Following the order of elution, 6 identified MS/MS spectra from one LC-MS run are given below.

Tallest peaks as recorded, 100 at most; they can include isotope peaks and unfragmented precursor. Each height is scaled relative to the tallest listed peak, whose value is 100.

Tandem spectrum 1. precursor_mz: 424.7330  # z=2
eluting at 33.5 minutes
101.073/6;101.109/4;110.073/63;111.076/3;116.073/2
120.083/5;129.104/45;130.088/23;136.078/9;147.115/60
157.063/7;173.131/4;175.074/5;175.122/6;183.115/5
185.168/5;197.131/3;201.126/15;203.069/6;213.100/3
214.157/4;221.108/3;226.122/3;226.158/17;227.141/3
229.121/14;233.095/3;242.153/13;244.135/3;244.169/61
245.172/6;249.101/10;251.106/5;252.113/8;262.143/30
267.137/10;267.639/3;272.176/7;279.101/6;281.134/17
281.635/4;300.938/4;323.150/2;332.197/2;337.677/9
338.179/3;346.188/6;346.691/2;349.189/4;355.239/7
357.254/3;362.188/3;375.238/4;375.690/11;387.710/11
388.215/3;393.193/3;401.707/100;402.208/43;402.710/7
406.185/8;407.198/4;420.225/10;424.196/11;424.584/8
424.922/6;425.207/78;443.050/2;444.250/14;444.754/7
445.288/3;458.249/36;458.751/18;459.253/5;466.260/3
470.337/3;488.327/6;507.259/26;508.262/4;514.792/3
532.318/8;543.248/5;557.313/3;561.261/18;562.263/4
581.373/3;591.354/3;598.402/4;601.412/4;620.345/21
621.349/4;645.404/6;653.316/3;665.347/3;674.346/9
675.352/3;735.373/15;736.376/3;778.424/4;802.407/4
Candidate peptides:
1. LDLSASSR (90%)
Peak labels:
| m/z | ion |
|---|---|
| 175.122 | y1 |
| 201.126 | a2 |
| 229.121 | b2 |
| 349.189 | y3 |
| 420.225 | y4 |
| 507.259 | y5 |
| 508.262 | y5 isotope |
| 620.345 | y6 |
| 621.349 | y6 isotope |
| 674.346 | b7 |
| 675.352 | b7 isotope |
| 735.373 | y7 |
| 736.376 | y7 isotope |
Likely interfering peptide: HNATHIQIIPK/3 at m/z 424.58, with y1 147.115, y2 244.169, b2 252.113, b3 323.150, y3 357.254, y4 470.337, b5 561.261, y5 598.402, b7 802.407

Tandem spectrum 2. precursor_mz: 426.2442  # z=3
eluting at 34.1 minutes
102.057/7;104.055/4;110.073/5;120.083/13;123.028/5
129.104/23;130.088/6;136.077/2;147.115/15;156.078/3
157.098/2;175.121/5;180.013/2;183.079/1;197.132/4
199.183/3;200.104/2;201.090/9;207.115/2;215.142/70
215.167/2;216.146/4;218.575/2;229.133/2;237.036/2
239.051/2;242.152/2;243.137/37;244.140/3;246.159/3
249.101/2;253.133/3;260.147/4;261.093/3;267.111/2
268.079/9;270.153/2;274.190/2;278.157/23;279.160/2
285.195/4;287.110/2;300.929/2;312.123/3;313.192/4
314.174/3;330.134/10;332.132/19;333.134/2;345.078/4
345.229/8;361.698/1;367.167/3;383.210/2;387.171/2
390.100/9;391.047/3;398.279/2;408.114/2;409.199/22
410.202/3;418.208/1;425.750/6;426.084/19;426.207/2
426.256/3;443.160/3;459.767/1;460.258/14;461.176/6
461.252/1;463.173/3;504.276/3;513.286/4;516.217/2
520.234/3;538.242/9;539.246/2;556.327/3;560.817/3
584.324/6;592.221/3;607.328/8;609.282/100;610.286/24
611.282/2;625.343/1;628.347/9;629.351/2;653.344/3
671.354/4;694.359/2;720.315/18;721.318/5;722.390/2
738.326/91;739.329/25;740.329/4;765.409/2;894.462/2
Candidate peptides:
1. GVIIEHPQEVR (90%)
Peak labels:
| m/z | ion |
|---|---|
| 102.057 | immonium E |
| 110.073 | immonium H |
| 129.104 | a2 |
| 157.098 | b2 |
| 175.121 | y1 |
| 274.190 | y2 |
| 383.210 | y6²⁺ |
| 504.276 | y8²⁺ |
| 513.286 | y4-H2O |
| 560.817 | y9²⁺ |
| 628.347 | y5 |
| 629.351 | y5 isotope |
| 765.409 | y6 |
| 894.462 | y7 |

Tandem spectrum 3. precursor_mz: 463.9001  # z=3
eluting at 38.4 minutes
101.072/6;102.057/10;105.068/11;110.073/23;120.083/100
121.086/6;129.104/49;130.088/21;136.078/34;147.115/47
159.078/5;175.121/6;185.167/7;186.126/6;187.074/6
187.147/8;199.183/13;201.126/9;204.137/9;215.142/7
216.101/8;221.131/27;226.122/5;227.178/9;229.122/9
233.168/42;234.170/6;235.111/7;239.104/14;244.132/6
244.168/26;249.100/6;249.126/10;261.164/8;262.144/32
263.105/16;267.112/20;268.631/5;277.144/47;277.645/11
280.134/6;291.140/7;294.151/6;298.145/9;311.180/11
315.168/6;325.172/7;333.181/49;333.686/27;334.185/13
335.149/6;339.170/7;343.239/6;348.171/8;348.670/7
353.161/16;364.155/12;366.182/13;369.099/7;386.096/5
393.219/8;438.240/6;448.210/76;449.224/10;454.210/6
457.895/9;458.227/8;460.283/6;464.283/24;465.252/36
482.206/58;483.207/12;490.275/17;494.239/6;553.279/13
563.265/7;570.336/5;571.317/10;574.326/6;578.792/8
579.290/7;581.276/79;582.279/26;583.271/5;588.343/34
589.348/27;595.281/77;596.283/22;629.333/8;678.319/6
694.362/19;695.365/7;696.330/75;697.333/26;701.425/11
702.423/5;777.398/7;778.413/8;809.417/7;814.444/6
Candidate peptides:
1. SQHEVLTFDADK (99%)
Peak labels:
| m/z | ion |
|---|---|
| 101.072 | immonium Q |
| 102.057 | immonium E |
| 110.073 | immonium H |
| 120.083 | immonium F |
| 121.086 | immonium F isotope |
| 129.104 | y1-H2O |
| 130.088 | y1-NH3 |
| 147.115 | y1 |
| 159.078 | internal DA-CO |
| 187.074 | internal DA |
| 187.147 | internal LT-CO |
| 201.126 | internal EV-CO |
| 215.142 | internal LT |
| 216.101 | b2 |
| 221.131 | internal TF-CO |
| 229.122 | internal EV |
| 235.111 | internal FD-CO |
| 244.132 | y2-H2O |
| 249.100 | internal HE-H2O |
| 249.126 | internal TF |
| 262.144 | y2 |
| 263.105 | internal FD |
| 267.112 | internal HE |
| 291.140 | b5²⁺ |
| 298.145 | y5²⁺ |
| 315.168 | y3-H2O |
| 333.181 | y3 |
| 334.185 | y3 isotope |
| 335.149 | b3-H2O |
| 339.170 | b6-NH3²⁺ |
| 348.171 | internal HEV-H2O |
| 353.161 | b3 |
| 364.155 | internal TFD |
| 366.182 | internal HEV |
| 448.210 | y4 |
| 454.210 | a4 |
| 457.895 | precursor-H2O³⁺ |
| 458.227 | precursor-H2O³⁺ isotope |
| 482.206 | b4 |
| 483.207 | b4 isotope |
| 494.239 | internal QHEV |
| 553.279 | a5 |
| 563.265 | b5-H2O |
| 578.792 | y10-H2O²⁺ |
| 579.290 | y10-H2O²⁺ isotope |
| 581.276 | b5 |
| 582.279 | b5 isotope |
| 595.281 | y5 |
| 596.283 | y5 isotope |
| 678.319 | y6-H2O |
| 694.362 | b6 |
| 695.365 | b6 isotope |
| 696.330 | y6 |
| 697.333 | y6 isotope |
| 777.398 | b7-H2O |
| 809.417 | y7 |

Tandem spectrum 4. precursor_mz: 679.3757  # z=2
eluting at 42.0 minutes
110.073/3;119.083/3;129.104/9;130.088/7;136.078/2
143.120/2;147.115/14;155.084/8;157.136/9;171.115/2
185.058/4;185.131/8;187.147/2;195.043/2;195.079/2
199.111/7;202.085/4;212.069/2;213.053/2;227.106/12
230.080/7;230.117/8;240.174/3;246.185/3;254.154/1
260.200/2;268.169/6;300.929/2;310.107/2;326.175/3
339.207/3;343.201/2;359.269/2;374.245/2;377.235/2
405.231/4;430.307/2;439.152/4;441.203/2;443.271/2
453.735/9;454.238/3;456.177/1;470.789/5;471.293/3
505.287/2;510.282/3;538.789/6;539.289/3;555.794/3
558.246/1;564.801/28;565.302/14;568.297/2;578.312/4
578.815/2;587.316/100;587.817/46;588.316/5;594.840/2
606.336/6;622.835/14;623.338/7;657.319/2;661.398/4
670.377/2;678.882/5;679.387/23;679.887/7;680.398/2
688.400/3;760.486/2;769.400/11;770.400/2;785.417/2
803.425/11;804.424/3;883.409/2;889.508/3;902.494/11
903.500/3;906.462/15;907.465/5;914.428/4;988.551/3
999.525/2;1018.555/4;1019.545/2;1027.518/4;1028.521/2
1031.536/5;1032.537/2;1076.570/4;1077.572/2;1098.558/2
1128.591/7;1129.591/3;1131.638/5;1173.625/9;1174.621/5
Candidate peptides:
1. IAPGIHYTMGGIK (99%)
Peak labels:
| m/z | ion |
|---|---|
| 110.073 | immonium H |
| 129.104 | y1-H2O |
| 130.088 | y1-NH3 |
| 136.078 | immonium Y |
| 143.120 | internal GI-CO |
| 147.115 | y1 |
| 155.084 | internal PG |
| 157.136 | a2 |
| 171.115 | internal GI |
| 185.131 | b2 |
| 260.200 | y2 |
| 268.169 | internal PGI |
| 339.207 | b4 |
| 374.245 | y4 |
| 405.231 | internal PGIH |
| 453.735 | y8²⁺ |
| 454.238 | y8²⁺ isotope |
| 505.287 | y5 |
| 510.282 | y9²⁺ |
| 538.789 | y10²⁺ |
| 539.289 | y10²⁺ isotope |
| 568.297 | internal PGIHY |
| 578.312 | y11-H2O²⁺ |
| 578.815 | y11-H2O²⁺ isotope |
| 587.316 | y11²⁺ |
| 587.817 | y11²⁺ isotope |
| 588.316 | y11²⁺ 2nd isotope |
| 606.336 | y6 |
| 622.835 | y12²⁺ |
| 623.338 | y12²⁺ isotope |
| 670.377 | precursor-H2O²⁺ |
| 769.400 | y7 |
| 770.400 | y7 isotope |
| 906.462 | y8 |
| 907.465 | y8 isotope |
| 1019.545 | y9 |
| 1076.570 | y10 |
| 1077.572 | y10 isotope |
| 1098.558 | b11 |
| 1173.625 | y11 |
| 1174.621 | y11 isotope |
Likely interfering peptide: DNPEVDEEALVK/2 at m/z 679.34, with b2 230.080, y2 246.185, y3 359.269, y4 430.307, b4 456.177, y6 688.400, y7 803.425, y8 902.494, y9 1031.536, y10 1128.591

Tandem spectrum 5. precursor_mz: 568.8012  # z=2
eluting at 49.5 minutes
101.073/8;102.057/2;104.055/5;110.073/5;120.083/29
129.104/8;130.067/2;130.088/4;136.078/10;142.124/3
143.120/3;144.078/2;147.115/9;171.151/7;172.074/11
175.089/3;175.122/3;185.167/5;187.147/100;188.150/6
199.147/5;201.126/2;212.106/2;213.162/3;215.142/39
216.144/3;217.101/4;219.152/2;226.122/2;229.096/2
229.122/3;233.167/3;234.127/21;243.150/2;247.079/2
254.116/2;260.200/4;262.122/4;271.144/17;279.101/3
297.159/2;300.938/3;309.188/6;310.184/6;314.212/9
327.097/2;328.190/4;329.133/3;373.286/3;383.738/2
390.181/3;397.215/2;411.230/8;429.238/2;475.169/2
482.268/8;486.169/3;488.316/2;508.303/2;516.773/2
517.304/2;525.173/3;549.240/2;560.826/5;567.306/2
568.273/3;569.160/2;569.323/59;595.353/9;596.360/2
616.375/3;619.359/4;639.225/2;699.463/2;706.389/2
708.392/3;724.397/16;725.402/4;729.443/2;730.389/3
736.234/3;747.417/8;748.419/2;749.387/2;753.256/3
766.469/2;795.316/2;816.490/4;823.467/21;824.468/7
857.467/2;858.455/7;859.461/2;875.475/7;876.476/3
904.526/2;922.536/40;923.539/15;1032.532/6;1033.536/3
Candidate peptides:
1. NFQQMDILK (99%)
Peak labels:
| m/z | ion |
|---|---|
| 101.073 | immonium Q |
| 104.055 | immonium M |
| 120.083 | immonium F |
| 129.104 | y1-H2O |
| 130.088 | y1-NH3 |
| 147.115 | y1 |
| 234.127 | a2 |
| 260.200 | y2 |
| 262.122 | b2 |
| 310.184 | y5²⁺ |
| 373.286 | y3 |
| 390.181 | b3 |
| 429.238 | y7-H2O²⁺ |
| 488.316 | y4 |
| 619.359 | y5 |
| 730.389 | y6-NH3 |
| 747.417 | y6 |
| 748.419 | y6 isotope |
| 857.467 | y7-H2O |
| 858.455 | y7-NH3 |
| 859.461 | y7-NH3 isotope |
| 875.475 | y7 |
| 876.476 | y7 isotope |
Likely interfering peptide: TIVVEIATYK/2 at m/z 568.84, with b2 215.142, b3 314.212, y3 411.230, y4 482.268, y5 595.353, y6 724.397, y7 823.467, y8 922.536

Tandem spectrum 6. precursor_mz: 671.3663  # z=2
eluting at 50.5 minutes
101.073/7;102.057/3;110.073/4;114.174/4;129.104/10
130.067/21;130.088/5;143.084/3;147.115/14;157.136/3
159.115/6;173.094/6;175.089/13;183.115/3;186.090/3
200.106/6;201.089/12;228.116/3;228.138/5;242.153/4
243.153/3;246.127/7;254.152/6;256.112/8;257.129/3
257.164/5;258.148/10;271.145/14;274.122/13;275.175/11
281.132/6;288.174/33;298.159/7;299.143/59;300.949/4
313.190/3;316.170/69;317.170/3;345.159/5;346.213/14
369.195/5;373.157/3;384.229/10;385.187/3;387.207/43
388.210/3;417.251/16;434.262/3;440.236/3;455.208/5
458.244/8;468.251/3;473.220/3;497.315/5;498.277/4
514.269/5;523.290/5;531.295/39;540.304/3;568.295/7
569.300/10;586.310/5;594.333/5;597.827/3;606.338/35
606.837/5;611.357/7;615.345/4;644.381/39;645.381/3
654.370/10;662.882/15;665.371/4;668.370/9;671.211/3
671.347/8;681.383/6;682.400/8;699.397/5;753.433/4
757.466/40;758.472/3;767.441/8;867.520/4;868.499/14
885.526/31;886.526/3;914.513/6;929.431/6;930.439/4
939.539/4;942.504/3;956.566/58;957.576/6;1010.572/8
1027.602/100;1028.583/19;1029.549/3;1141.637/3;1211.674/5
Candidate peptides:
1. AEINFVVTGYTK (90%)
Peak labels:
| m/z | ion |
|---|---|
| 102.057 | immonium E |
| 129.104 | y1-H2O |
| 130.088 | y1-NH3 |
| 147.115 | y1 |
| 173.094 | a2 |
| 201.089 | b2 |
| 468.251 | y4 |
| 569.300 | y5 |
| 668.370 | y6 |
| 767.441 | y7 |
| 914.513 | y8 |
| 1141.637 | y10 |

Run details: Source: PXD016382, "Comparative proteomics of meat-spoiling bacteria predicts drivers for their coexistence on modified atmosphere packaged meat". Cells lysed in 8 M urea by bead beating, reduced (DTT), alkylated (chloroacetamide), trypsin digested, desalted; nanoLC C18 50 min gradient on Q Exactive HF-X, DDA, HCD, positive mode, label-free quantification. The digest was prepared with trypsin. The peptide ions were fragmented by HCD; the mass spectrometer was Q Exactive HF-X.